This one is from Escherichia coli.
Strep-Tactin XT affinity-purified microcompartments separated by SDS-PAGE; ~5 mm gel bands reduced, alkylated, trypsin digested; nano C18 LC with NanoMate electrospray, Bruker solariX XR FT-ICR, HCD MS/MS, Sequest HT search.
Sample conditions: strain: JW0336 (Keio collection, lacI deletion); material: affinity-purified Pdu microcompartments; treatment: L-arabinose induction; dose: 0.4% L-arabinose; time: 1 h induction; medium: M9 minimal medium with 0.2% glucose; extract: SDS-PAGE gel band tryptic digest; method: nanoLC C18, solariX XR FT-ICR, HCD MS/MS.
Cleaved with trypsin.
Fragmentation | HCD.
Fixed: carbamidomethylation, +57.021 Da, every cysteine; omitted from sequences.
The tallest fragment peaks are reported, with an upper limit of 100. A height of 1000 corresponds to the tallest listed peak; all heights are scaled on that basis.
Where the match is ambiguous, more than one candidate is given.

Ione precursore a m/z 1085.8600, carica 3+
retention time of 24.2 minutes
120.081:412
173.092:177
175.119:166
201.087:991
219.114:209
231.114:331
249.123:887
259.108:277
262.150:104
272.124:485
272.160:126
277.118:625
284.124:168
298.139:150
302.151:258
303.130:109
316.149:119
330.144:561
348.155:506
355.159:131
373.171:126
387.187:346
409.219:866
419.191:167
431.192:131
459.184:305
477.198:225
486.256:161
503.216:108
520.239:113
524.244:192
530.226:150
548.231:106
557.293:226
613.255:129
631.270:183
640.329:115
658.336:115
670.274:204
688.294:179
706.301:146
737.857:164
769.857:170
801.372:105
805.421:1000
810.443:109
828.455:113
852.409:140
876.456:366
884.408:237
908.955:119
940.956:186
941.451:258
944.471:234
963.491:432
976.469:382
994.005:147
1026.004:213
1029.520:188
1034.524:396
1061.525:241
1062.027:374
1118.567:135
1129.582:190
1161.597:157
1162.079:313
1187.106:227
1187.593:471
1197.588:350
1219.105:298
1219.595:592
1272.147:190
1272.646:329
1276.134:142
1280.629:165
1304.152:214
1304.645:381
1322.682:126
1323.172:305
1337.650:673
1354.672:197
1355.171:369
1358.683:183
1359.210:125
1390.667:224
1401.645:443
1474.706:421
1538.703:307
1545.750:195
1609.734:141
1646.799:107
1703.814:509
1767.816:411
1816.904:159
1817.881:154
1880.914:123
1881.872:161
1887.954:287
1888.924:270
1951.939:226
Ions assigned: {"y(1)": 175.12, "y(2)": 262.15, "y(3)": 409.22, "y(4)": 524.24, "y(7)": 805.42, "y(8)": 876.46, "y(9)": 963.49, "y(10)": 1034.52, "y(11)": 1197.59, "y(13)": 1401.65, "y(14)": 1538.70, "y(14)(2+)": 769.86, "y(15)": 1609.73, "y(17)": 1767.82, "y(17)(2+)": 884.41, "y(18)": 1880.91, "y(18)(2+)": 940.96, "y(19)": 1951.94, "y(19)(2+)": 976.47, "y(20)(2+)": 1026.00, "y(21)(2+)": 1061.53, "y(23)(2+)": 1161.60, "y(24)(2+)": 1219.11, "y(26)(2+)": 1304.15, "y(27)(2+)": 1354.67, "b(2)": 277.12, "b(3)": 348.16, "b(4)": 477.20, "b(5)": 548.23, "b(7)": 706.30, "b(13)": 1304.65, "b(17)": 1646.80, "y(12)-64": 1280.63, "y(13)-64": 1337.65, "y(14)-64": 1474.71, "y(14)-64(2+)": 737.86, "y(15)-64": 1545.75, "y(17)-64": 1703.81, "y(17)-64(2+)": 852.41, "y(18)-64": 1816.90, "y(18)-64(2+)": 908.96, "y(19)-64(2+)": 944.47, "y(20)-64(2+)": 994.01, "y(21)-64(2+)": 1029.52, "y(23)-64(2+)": 1129.58, "y(26)-64(2+)": 1272.15, "b(2)-18": 259.11, "b(3)-18": 330.14, "b(4)-18": 459.18, "b(5)-18": 530.23, "b(6)-18": 631.27, "b(7)-18": 688.29, "b(8)-18": 801.37, "a(2)": 249.12, "a(5)": 520.24, "internal AT": 173.09, "internal AE": 201.09, "internal FA": 219.11, "internal AEA": 272.12, "internal TGI": 272.16, "internal IDS-18": 298.14, "internal IDS": 316.15, "internal AEAT": 373.17, "internal TGID": 387.19, "internal FAEA": 419.19, "imm. F": 120.08, "y(18)(2+) 13C": 941.45, "y(21)(2+) 13C": 1062.03, "y(26)-64(2+) 13C": 1272.65, "y(27)(2+) 13C": 1355.17}
First choice: EFAEATGIDSLAVAIGTAHGM[+15.9949]YASAPALDFSR
Conf.: firm, 99%
Modifications: oxidation on M21
Theoretical neutral mass: 3254.5554 Da
Error: +0.9 ppm
Organism: Escherichia coli